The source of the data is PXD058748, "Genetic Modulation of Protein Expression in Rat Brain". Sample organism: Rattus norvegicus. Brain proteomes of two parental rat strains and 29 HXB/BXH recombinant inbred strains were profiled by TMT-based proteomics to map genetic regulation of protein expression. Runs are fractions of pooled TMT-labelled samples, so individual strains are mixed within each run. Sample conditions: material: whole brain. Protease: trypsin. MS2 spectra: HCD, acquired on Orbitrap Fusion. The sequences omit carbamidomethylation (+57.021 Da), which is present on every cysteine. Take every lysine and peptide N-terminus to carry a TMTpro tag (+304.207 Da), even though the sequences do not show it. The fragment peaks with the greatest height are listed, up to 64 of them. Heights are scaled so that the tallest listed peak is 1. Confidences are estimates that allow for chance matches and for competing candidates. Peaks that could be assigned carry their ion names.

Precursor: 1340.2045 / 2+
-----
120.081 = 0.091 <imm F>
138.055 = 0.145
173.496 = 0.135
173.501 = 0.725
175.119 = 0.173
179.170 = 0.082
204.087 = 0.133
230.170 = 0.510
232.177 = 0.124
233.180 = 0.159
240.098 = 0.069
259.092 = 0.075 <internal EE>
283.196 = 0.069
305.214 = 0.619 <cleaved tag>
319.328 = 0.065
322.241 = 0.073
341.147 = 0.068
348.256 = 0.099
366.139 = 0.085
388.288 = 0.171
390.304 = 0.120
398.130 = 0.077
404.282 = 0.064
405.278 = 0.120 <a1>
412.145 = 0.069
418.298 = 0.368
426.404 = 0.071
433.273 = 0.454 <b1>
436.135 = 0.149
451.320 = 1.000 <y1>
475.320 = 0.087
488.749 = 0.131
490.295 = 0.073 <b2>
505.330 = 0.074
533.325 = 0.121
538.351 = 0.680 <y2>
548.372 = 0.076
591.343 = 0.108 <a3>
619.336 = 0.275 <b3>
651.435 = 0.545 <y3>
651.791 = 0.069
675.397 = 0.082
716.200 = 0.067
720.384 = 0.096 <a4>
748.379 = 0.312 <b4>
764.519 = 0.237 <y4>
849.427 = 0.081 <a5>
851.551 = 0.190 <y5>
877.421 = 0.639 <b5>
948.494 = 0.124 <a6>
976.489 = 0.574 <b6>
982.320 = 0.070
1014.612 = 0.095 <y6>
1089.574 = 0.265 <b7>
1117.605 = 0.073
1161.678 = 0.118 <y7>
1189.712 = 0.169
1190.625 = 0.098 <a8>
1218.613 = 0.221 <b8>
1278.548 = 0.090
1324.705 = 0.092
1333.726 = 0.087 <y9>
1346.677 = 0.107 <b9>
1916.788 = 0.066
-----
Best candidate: QGEEEVLEQGDFYSLLSK
Reliability: 0.99
Modifications: only the fixed ones; Monoisotopic mass: 2678.3936 Da; Backbone bonds with an ion: 16 of 17; Protein match: Peptidylglycine alpha-amidating monooxygenase (Pam, P14925); Position in protein: 384-401; Order not shown by the fragments: G10-D11